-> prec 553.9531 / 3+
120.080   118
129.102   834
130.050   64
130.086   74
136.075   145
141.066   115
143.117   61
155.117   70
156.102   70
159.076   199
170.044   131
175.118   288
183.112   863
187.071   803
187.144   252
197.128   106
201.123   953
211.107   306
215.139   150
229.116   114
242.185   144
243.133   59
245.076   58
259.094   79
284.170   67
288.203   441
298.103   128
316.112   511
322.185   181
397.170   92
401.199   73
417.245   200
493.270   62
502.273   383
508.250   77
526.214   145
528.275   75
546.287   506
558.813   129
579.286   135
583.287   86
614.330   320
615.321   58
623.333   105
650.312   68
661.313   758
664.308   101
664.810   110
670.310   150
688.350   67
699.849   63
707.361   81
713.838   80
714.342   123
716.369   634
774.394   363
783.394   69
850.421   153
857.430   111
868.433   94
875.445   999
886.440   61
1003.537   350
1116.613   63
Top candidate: EVGEEIKTLDEELR
Estimated probability: 0.99
Modified residues: none
Molecular formula: C70H118N18O28
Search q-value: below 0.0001
Organism: Bacillus atrophaeus
Order taken from the database: E1-V2, G3-E4
Peak assignments: y1 175.12, y2 288.20, y3 417.25, y4 546.29, y5 661.31, y6 774.39, y7 875.45, y8 1003.54, y8++ 502.27, y9 1116.61, y9++ 558.81, y10++ 623.33, y12++ 716.37, b2 229.12, b8 886.44, y4-H2O 528.28, y7-H2O 857.43, y8-H2O++ 493.27, y10-H2O++ 614.33, y12-H2O++ 707.36, b2-H2O 211.11, b4-H2O 397.17, b5-H2O 526.21, b8-H2O 868.43, a2 201.12, int GE-CO 159.08, int GE 187.07, int TL-CO 187.14, int TL-H2O 197.13, int TL 215.14, int IK 242.19, int EI 243.13, int DE 245.08, int EE 259.09, int GEE-H2O 298.10, int GEE 316.11

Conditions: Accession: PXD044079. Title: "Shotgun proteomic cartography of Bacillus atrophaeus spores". The specimen is from Bacillus atrophaeus ATCC 9372. Recorded for this sample: strain: ATCC 9372; material: spores; extract: SDS-PAGE single band, trypsin digest. enzyme=trypsin. Spectra were acquired on Q Exactive HF.